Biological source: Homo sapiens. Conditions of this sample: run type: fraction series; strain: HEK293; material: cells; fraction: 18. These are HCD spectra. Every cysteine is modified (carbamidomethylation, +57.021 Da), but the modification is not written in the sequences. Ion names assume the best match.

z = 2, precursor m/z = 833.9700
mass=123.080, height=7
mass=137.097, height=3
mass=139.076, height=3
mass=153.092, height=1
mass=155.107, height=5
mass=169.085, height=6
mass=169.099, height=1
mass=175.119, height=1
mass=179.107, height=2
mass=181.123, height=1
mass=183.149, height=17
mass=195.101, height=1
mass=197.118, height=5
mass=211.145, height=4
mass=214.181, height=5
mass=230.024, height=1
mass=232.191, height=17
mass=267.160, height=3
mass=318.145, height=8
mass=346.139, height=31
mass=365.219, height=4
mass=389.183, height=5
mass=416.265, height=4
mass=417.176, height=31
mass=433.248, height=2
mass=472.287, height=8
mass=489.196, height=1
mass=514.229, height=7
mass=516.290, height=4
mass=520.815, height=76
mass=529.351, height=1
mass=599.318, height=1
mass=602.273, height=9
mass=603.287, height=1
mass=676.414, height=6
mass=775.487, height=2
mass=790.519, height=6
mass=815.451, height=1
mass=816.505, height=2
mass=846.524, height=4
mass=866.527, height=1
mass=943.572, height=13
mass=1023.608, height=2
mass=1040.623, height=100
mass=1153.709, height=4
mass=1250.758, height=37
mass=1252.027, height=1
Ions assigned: 175.119 y1, 416.265 y4, 529.351 y5, 676.414 y6, 775.487 y7, 846.524 y8, 943.572 y9, 472.287 y9^2, 1040.623 y10, 520.815 y10^2, 1153.709 y11, 1250.758 y12, 346.139 b3, 417.176 b4, 514.229 b5, 1023.608 y10-NH3, 318.145 a3, 389.183 a4, 169.099 internal-AP, 183.149 internal-PL-CO, 211.145 internal-PL, 365.219 internal-PPAV
Peptide call: (-17.03)-QYAAPLPPAVFLGLAR
Match probability: 99%
Alternatives: -
Error: +0.7 ppm
From protein: Farnesyl pyrophosphate synthase (FDPS, P14324)
Location: 397-412
Residues the ladder does not order: Q1-A3, G13-A15